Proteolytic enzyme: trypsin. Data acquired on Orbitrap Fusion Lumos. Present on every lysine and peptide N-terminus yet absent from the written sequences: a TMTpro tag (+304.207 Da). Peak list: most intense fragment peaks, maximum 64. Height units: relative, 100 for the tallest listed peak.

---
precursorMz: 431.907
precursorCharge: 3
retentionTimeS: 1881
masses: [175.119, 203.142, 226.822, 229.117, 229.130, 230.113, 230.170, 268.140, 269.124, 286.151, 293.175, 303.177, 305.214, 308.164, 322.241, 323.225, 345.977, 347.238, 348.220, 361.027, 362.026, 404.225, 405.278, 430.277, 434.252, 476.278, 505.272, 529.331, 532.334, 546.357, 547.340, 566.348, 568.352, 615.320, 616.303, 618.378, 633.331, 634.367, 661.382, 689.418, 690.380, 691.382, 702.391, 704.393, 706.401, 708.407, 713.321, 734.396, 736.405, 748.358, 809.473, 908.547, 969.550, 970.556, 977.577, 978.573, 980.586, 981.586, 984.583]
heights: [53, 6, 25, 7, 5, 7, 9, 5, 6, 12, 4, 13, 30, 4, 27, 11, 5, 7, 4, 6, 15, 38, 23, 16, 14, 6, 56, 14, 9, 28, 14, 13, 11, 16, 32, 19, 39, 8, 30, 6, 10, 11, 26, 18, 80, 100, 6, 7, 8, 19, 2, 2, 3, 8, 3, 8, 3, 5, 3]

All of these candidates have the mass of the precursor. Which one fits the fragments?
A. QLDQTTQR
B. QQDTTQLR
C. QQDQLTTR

A, QLDQTTQR.

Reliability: confident
Peak assignments: 175.119 is y1, 286.151 is y2-17, 303.177 is y2, 305.214 is intact tag, 308.164 is y5-18^2+, 404.225 is y3, 405.278 is a1, 505.272 is y4, 529.331 is b2-17, 546.357 is b2, 615.320 is y5-18, 616.303 is y5-17, 633.331 is y5, 661.382 is b3, 748.358 is y6